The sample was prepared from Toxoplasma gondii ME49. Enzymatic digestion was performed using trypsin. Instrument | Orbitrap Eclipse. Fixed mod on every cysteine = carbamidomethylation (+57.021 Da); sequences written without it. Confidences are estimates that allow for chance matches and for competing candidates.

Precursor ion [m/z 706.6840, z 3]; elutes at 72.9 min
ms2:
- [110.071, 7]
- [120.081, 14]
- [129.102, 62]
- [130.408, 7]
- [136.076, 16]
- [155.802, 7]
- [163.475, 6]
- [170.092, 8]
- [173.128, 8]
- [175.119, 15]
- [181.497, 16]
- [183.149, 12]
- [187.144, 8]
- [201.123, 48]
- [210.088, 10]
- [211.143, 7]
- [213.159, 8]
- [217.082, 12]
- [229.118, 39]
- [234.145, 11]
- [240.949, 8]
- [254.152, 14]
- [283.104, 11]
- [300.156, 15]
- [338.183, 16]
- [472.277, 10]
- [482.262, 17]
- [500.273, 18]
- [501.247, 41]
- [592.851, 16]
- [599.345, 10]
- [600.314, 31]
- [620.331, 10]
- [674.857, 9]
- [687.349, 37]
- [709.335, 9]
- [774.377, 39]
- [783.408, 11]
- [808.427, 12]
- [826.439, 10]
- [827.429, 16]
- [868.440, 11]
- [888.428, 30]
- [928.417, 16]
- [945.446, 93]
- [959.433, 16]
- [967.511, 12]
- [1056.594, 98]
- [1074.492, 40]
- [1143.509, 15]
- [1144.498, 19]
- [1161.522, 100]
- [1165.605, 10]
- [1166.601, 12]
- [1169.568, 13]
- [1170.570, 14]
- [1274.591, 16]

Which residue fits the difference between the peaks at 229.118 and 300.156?
Spacing 71.038 -> alanine (A), residue mass 71.037.

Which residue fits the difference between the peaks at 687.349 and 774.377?
The gap is 87.028, which matches serine (S), residue mass 87.032.

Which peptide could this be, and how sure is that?
VEASLVGSTLSEGNSSVYYR (confident)

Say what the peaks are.
136.076: Y immonium
175.119: y1
201.123: a2
213.159: internal-LV
217.082: internal-SE
229.118: b2
300.156: b3
338.183: y2
472.277: a5
482.262: b5-H2O
500.273: b5
501.247: y3
599.345: b6
600.314: y4
687.349: y5
774.377: y6
826.439: b9-H2O
888.428: y7
928.417: y8-NH3
945.446: y8
1074.492: y9
1143.509: y10-H2O
1144.498: y10-NH3
1161.522: y10
1274.591: y11

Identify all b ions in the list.
b2, b3, b5 and b6.

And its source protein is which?
Uncharacterized protein (TGME49_272520, S8F506), residues 323 to 342.